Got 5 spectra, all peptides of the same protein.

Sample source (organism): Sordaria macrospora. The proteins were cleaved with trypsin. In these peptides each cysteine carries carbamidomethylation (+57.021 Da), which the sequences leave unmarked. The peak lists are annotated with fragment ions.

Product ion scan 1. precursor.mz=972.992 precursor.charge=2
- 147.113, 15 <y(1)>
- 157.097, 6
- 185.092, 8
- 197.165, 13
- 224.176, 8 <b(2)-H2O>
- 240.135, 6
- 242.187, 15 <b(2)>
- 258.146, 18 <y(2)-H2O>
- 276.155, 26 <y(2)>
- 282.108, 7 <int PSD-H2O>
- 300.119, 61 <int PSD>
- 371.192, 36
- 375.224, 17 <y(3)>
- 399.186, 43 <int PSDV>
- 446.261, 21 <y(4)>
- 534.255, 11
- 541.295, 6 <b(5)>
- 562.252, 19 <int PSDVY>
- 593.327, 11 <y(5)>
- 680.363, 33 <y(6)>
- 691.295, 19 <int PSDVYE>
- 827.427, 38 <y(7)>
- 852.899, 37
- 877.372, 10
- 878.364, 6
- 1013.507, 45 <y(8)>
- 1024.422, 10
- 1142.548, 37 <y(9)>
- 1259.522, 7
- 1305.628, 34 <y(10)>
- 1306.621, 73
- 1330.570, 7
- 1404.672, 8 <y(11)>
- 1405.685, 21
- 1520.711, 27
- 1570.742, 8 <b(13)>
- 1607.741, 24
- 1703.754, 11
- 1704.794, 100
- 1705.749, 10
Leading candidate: KLPSDVYEWFSFAVEK
Confidence in the match: 99%

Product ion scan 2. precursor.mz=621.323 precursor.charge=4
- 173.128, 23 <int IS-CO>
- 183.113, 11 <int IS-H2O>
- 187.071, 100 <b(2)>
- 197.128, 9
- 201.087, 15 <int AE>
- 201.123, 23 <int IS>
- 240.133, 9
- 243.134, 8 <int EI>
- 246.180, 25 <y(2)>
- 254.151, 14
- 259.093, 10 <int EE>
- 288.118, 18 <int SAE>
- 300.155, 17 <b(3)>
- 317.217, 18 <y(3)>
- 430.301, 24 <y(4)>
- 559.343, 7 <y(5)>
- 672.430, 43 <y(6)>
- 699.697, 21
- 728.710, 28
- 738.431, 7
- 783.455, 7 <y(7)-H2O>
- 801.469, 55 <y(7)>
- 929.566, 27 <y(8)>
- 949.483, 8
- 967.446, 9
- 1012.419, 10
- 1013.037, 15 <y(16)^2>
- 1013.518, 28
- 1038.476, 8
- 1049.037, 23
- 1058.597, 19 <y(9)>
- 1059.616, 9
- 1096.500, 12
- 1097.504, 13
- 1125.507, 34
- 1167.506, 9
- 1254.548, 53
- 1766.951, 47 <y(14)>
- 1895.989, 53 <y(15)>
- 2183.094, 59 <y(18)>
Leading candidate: GEISAEEYERFIEKEIELAVK
Confidence in the match: 99%

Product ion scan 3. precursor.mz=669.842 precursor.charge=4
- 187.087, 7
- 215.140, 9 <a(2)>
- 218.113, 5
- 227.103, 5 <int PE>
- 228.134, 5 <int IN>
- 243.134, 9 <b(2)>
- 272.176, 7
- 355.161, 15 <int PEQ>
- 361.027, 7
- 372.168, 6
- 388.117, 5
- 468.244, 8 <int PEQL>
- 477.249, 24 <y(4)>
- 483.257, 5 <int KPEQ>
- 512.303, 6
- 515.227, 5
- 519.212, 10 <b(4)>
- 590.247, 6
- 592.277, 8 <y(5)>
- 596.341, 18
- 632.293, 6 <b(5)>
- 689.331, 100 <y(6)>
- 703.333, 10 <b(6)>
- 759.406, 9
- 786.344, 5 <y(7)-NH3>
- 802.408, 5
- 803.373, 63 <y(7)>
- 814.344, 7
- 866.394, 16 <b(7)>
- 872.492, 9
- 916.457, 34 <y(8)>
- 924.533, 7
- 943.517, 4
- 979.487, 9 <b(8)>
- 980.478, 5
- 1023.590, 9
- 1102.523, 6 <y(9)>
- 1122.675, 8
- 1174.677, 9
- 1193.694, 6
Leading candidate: IEEM[Oxidation]LAYLKPEQLWINPDCGLK
Confidence in the match: 99%

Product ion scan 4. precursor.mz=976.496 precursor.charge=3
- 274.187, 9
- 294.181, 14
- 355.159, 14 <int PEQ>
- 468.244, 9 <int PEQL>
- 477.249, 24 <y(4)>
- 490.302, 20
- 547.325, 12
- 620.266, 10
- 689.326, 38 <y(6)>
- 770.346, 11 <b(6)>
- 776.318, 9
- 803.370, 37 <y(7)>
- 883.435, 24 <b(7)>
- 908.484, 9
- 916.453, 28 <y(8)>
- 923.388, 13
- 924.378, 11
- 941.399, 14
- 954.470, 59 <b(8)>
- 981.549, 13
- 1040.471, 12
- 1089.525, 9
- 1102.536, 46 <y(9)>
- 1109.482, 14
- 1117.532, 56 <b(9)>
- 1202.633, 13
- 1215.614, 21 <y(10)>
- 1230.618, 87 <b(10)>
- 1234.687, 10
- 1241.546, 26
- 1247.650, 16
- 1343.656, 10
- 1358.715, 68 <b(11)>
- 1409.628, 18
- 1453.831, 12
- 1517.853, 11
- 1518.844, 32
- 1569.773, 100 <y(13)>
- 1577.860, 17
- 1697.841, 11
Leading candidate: [Gln->pyro-Glu]-QRIEEMLAYLKPEQLWINPDCGLK
Confidence in the match: 99%

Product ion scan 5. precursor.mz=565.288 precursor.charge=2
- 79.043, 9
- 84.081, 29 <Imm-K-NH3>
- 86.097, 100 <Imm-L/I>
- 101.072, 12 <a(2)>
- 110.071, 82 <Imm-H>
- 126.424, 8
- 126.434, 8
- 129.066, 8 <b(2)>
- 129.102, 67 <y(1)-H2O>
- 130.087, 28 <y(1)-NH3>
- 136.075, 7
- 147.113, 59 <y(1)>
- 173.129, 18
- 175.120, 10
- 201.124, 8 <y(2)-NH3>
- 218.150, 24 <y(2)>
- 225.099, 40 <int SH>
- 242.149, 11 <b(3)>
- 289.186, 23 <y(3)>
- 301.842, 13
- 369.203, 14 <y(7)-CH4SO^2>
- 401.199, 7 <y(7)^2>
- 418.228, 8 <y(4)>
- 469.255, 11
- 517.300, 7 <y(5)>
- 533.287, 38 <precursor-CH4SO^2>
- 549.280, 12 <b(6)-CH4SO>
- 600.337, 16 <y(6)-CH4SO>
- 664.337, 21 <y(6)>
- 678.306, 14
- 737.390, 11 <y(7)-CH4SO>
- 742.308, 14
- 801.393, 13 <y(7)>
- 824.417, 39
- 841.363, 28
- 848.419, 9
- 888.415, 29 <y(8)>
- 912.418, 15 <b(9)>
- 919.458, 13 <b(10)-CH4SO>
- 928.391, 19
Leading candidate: GALSHM[Oxidation]VEAAK
Confidence in the match: 99%

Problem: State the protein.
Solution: 5-methyltetrahydropteroyltriglutamate--homocysteine S-methyltransferase (SMACR_05345, A0A8S8ZWH3).

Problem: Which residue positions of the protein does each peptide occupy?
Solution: KLPSDVYEWFSFAVEK (345-360), GEISAEEYERFIEKEIELAVK (460-480), QRIEEMLAYLKPEQLWINPDCGLK (717-740), IEEMLAYLKPEQLWINPDCGLK (719-740), GALSHMVEAAK (749-759).

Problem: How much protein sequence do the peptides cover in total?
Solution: 72/769 residues (9%).